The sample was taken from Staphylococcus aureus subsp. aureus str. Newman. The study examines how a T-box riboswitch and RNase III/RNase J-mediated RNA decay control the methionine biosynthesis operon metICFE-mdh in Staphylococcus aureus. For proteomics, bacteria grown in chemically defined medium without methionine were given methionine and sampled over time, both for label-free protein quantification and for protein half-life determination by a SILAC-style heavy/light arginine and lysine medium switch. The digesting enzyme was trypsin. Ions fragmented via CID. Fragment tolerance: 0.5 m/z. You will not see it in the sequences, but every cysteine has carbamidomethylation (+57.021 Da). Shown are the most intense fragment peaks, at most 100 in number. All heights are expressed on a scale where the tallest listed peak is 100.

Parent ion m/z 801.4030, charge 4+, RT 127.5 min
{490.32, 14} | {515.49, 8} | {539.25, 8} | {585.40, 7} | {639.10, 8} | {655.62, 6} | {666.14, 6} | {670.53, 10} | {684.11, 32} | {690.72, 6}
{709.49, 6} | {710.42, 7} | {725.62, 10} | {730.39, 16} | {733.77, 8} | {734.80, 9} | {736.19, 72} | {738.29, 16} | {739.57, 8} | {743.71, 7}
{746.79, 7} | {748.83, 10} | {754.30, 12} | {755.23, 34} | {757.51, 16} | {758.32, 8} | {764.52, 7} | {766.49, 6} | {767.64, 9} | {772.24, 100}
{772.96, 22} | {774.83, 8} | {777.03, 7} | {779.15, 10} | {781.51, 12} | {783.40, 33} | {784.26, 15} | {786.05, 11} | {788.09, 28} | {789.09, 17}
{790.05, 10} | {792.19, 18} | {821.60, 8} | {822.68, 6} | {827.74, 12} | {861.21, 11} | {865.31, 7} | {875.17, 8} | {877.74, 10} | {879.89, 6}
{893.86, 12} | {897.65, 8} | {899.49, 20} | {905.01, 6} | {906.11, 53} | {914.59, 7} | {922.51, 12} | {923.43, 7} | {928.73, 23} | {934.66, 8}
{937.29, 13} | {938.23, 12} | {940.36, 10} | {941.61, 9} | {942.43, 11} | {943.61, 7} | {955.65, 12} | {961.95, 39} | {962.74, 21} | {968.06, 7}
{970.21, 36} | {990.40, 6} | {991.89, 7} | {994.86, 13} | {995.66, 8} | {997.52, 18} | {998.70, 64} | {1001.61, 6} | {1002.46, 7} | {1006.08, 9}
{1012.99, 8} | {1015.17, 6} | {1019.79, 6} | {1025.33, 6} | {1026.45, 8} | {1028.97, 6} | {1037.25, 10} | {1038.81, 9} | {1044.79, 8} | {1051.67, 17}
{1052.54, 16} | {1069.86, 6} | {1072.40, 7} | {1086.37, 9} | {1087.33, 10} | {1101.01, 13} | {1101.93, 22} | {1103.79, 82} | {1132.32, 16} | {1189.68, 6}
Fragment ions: 877.74 (y17^2) | 906.11 (y18^2) | 970.21 (y19^2) | 998.70 (y20^2) | 1103.79 (y22^2) | 736.19 (y22^3) | 1132.32 (y23^2) | 755.23 (y23^3) | 738.29 (b7) | 940.36 (b9) | 997.52 (b10) | 725.62 (b15^2) | 1086.37 (b22^2) | 922.51 (b9-H2O) | 1189.68 (b12-H2O) | 923.43 (b9-H2O iso1)
Candidate peptides:
1. HTDGVEVTTGPLGQGFAM(ox)SVGLALAEDHLAGK(+8): toss-up, 55%